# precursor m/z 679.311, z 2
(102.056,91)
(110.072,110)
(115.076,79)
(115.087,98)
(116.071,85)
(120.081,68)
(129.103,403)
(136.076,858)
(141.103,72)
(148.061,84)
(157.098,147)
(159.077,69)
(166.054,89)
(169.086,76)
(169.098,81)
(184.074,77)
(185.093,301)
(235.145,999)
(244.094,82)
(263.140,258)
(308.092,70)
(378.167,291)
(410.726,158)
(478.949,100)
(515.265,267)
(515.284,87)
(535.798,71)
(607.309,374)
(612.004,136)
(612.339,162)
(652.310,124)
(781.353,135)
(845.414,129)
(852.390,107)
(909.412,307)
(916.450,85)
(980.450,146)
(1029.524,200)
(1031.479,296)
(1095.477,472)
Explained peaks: 652.310: y5 | 781.353: y6 +E | 852.390: y7 +A | 909.412: y8 +G | 980.450: y9 +A | 1095.477: y10 +D | 263.140: b2 +YV | 378.167: b3 +D | 845.414: y8-CH4SO | 916.450: y9-CH4SO | 1031.479: y10-CH4SO | 235.145: a2 | 244.094: internal DAG | 102.056: immonium E | 136.076: immonium Y
Top candidate: YVDAGAETM[+15.9949]TQR
Confidence: 99%
Alternative assignments: none in contention
Explained intensity: 56%
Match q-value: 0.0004
Organism: Mus musculus
Order not fixed by the main ion series: Y1-V2, T8-R12

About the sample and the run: The specimen is from Mus musculus. The sample: material: brain; strain: C57BL/KS; genotype: Lepr db/+; health: lean control; time: age 15 weeks. Note that the peptides were measured with no protease digestion. Fragmentation was carried out by HCD.